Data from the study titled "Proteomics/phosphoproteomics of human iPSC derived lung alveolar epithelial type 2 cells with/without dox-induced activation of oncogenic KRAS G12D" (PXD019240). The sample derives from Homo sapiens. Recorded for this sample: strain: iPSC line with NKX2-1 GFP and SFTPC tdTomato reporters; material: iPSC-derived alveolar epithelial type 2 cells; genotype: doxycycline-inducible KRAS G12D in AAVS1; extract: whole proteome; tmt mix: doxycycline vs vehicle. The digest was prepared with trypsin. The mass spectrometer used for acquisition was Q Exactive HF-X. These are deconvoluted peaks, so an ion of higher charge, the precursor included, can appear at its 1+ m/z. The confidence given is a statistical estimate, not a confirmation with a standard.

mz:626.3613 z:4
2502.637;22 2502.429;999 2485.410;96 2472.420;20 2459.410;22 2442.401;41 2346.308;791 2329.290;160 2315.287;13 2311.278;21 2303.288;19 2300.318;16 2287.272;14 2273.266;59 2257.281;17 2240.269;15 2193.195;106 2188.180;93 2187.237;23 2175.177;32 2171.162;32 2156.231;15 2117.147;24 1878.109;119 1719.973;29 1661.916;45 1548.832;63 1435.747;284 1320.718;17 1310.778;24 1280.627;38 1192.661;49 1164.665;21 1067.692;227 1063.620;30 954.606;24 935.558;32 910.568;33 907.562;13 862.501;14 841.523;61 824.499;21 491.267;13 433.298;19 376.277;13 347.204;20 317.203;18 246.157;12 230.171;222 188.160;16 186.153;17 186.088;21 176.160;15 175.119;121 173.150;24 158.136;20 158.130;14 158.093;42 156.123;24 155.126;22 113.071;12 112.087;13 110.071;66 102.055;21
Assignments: y1 +R (175.119), y2 +A (246.157), y3 +T (347.204), y5 +HK(tmt) (841.523), y6 +L (954.606), y7 +L (1067.692), y9 +QD (1310.778), b1 +(tmt)-S (317.203), b3 +SS (491.267), b5 +SK(tmt) (935.558), b6 +Q (1063.620), b7 +E (1192.661), b8 +Q (1320.718), b9 +D (1435.747), b10 +L (1548.832), b11 +L (1661.916), b13 +HK(tmt) (2156.231), b14 +T (2257.281), b15^2 +A (1164.665), y1-NH3 (158.093), y5-NH3 (824.499), b14-NH3 (2240.269), b15-NH3 (2311.278), a5 (907.562), p (2502.429), imm(E) (102.055), imm(H) (110.071), imm(R-NH3) (112.087), cleaved tag (230.171)
Plausible peptides:
- (tmt)-SSSSK(tmt)QEQDLLHK(tmt)TAR: 99%
Modified residues: a TMT 6/10/11-plex tag on the N-terminus, a TMT 6/10/11-plex tag on K5 and a TMT 6/10/11-plex tag on K13
Chemical formula: C98[13C]12H187N28[15N]3O34
Monoisotopic mass: 2501.4170 Da
Precursor error: -0.4 ppm
Intensity explained: 55%
Cleavages seen: 12 of 15
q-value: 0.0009
Protein: Myb-binding protein 1A (MYBBP1A, Q9BQG0)
Organism: Homo sapiens
Measured neutral mass: 2501.416 Da
Order taken from the database: S4-K5, H12-K13